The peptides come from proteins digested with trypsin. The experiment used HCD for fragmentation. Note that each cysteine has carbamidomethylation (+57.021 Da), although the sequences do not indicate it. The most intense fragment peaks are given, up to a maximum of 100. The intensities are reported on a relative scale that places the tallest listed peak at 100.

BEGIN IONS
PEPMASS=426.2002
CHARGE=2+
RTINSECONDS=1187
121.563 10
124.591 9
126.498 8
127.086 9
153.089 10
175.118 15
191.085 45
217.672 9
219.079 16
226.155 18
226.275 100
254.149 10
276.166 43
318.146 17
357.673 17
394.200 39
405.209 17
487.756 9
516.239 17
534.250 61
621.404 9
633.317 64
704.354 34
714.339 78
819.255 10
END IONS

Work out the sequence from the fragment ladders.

Precursor m/z 426.2002 at 2+ works out to 850.386 Da neutral mass.

In the y series, reading runs from the C-terminus and begins at water plus a proton (19.018):
y1 175.118: +156.100 = R
y2 276.166: +101.048 = T
y3 405.209: +129.043 = E
y4 534.250: +129.041 = E
y5 633.317: +99.067 = V
y6 704.354: +71.037 = A
Going from the last y ion to the whole peptide (MH+): 147.04 = M(+15.99)

Start at 1.007 (a proton) and follow the b series from the N-terminus:
b2 219.079: +218.072 = possibly A + M(+15.99), or M + S (order not shown)
b3 318.146: +99.067 = V

This spectrum was matched to M[+15.9949]AVEETR, which has a computed mass of 850.385 Da.

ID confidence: 99%
Assigned peaks: 175.12 = y1, 276.17 = y2, 405.21 = y3, 534.25 = y4, 633.32 = y5, 704.35 = y6, 219.08 = b2, 318.15 = b3, 516.24 = y4-H2O, 254.15 = b3-CH4SO, 191.09 = a2, 394.20 = parent-CH4SO^2+